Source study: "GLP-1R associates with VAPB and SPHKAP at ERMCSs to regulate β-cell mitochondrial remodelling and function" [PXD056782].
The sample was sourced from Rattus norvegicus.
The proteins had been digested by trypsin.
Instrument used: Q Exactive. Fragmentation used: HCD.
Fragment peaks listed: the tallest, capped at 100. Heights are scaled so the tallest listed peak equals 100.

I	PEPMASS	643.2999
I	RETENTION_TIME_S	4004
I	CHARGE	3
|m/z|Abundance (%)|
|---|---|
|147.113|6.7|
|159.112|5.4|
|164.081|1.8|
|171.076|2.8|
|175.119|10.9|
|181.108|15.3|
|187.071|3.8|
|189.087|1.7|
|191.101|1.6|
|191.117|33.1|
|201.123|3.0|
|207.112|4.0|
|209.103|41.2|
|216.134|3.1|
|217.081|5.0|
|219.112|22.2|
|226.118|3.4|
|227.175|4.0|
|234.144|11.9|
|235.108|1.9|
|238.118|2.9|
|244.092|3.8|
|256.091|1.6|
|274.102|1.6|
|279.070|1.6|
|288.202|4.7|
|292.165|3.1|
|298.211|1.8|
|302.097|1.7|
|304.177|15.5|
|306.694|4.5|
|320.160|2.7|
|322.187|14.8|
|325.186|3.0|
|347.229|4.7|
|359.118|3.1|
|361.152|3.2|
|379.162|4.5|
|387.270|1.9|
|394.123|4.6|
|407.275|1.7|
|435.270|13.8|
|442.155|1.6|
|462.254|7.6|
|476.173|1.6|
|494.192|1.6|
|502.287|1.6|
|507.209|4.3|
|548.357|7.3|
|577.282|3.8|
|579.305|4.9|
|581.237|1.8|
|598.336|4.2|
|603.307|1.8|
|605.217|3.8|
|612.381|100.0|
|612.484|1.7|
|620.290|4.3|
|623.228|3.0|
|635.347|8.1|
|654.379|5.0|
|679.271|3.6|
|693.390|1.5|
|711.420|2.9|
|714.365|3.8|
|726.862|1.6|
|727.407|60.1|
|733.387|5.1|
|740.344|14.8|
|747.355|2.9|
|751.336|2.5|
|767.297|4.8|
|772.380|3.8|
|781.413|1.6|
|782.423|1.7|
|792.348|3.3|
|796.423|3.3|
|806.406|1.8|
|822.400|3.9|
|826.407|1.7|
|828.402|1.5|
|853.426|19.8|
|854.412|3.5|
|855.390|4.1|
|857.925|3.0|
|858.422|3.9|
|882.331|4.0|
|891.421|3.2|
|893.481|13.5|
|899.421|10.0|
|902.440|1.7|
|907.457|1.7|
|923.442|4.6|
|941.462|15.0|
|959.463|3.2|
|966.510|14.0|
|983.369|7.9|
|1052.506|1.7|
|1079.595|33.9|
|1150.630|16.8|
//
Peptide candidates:
- FATDGEGYKPC[Dioxidation]DPQVIR, probability 85%
Formula: C83H126N22O29S | Calculated monoisotopic mass: 1926.8782 Da | Mass error: -0.2 ppm | Protein's organism: Rattus norvegicus | Stretches of unproven order: F1-A2, G5-K9, P10-C11, P13-Q14
Interpreted peaks:
y1: 175.12
a2: 191.12
b2: 219.11
internal-GEG: 244.09
internal-TDG-H2O: 256.09
internal-TDG: 274.10
y2: 288.20
a3: 292.17
internal-DGE: 302.10
y5++: 306.69
b3: 320.16
internal-PQV: 325.19
internal-DGEG: 359.12
internal-KPC[Dioxidation]: 361.15
y3: 387.27
y5: 612.38
y6: 727.41
y13++: 747.36
y15++: 855.39
y8: 959.46